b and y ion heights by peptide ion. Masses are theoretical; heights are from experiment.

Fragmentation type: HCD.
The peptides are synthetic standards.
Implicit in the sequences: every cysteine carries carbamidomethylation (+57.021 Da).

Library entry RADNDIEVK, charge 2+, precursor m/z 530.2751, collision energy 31
147.113 49 y1
246.181 58 y2
343.172 16 b3
375.224 6 y3
407.688 5 b7 2+
457.215 2 b4
488.308 17 y4
572.242 55 b5
685.326 22 b6
717.378 5 y6
814.369 100 b7
913.437 34 b8

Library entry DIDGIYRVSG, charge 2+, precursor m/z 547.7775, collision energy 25
163.071 14 y2
229.118 49 b2
262.140 4 y3
344.145 19 b3
401.167 23 b4
417.211 7 b7 2+
418.241 14 y4
433.722 2 y8 2+
466.745 7 b8 2+
510.261 11 b9 2+
514.251 12 b5
581.304 100 y5
677.314 1 b6
694.388 14 y6
751.410 39 y7
833.415 9 b7
866.437 87 y8
932.484 15 b8

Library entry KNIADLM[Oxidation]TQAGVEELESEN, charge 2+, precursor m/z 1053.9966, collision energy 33
133.061 100 y1
262.103 23 y2
349.135 40 y3
356.229 29 b3
427.266 30 b4
478.178 15 y4
516.263 7 b9 2+
542.293 44 b5
551.782 20 b10 2+
580.292 34 b11 2+
591.262 15 y5
629.827 20 b12 2+
655.377 34 b6
694.348 18 b13 2+
758.869 15 b14 2+
802.413 30 b7
815.411 5 b15 2+
903.460 17 b8
1031.519 24 b9
1076.474 4 y10
1102.556 29 b10
1159.578 21 b11
1258.646 23 b12
1387.689 5 b13

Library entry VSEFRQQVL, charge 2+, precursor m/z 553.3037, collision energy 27
132.102 21 y1
187.108 30 b2
231.170 26 y2
316.150 5 b3
438.222 86 b7 2+
460.253 2 y7 2+
487.756 39 b8 2+
503.769 5 y8 2+
619.320 9 b5
643.389 13 y5
747.378 13 b6
790.457 37 y6
875.437 100 b7
919.500 54 y7
974.505 28 b8
1006.532 55 y8

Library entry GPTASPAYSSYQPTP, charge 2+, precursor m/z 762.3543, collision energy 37
116.071 100 y1
155.081 16 b2
217.118 25 y2
256.129 36 b3
314.171 33 y3
327.166 19 b4
414.198 14 b5
582.288 14 b7
745.352 9 b8
832.384 4 b9
919.416 8 b10
1082.479 2 b11

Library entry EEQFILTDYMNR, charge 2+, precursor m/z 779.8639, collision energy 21
175.119 2 y1
259.092 3 b2
289.162 7 y2
387.151 16 b3
420.202 8 y3
534.219 20 b4
583.266 12 y4
586.792 1 y9 2+
647.304 33 b5
650.821 16 y10 2+
698.293 23 y5
715.343 2 y11 2+
760.388 18 b6
799.340 63 y6
861.435 6 b7
912.424 100 y7
976.462 2 b8
1025.508 30 y8
1139.526 2 b9
1172.577 19 y9
1270.566 1 b10
1300.635 2 y10

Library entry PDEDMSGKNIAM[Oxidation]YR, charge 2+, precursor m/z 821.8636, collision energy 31
175.119 17 y1
213.087 45 b2
338.182 15 y2
342.130 41 b3
457.157 100 b4
485.218 5 y3
556.255 28 y4
588.197 19 b5
593.789 14 y10 2+
651.302 9 y11 2+
669.339 15 y5
675.229 13 b6
715.824 37 y12 2+
773.337 18 y13 2+
783.382 40 y6
860.345 12 b8
911.477 11 y7
968.498 34 y8
1055.530 54 y9
1087.472 5 b10
1158.510 4 b11
1186.571 19 y10
1301.598 10 y11

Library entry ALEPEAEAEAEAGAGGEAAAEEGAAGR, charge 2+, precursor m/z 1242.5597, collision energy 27
175.119 5 y1
185.128 10 b2
232.140 18 y2
303.178 18 y3
314.171 6 b3
374.215 6 y4
411.224 2 b4
431.236 23 y5
540.266 6 b5
560.279 21 y6
611.304 17 b6
689.321 22 y7
740.346 25 b7
760.358 32 y8
811.383 22 b8
831.396 21 y9
902.433 24 y10
937.412 1 y21 2+
940.426 26 b9
1011.463 23 b10
1031.475 7 y11
1085.978 100 y24 2+
1088.497 20 y12
1140.505 26 b11
1145.518 65 y13
1150.499 7 y25 2+
1211.543 21 b12
1216.555 24 y14
1268.564 7 b13
1273.577 74 y15
1339.601 13 b14
1344.614 56 y16
1396.623 3 b15
1473.656 31 y17
1544.694 33 y18
1582.687 2 b17
1653.724 2 b18
1673.736 18 y19
1724.761 3 b19
1744.773 18 y20
1795.798 2 b20
1873.816 8 y21
1924.841 1 b21
1944.853 4 y22

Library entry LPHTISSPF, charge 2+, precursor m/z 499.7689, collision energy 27
166.086 2 y1
211.144 1 b2
263.139 100 y2
348.203 3 b3
350.171 6 y3
417.229 6 b8 2+
449.251 5 b4
562.335 7 b5
649.367 5 b6
736.399 29 b7
885.446 1 y8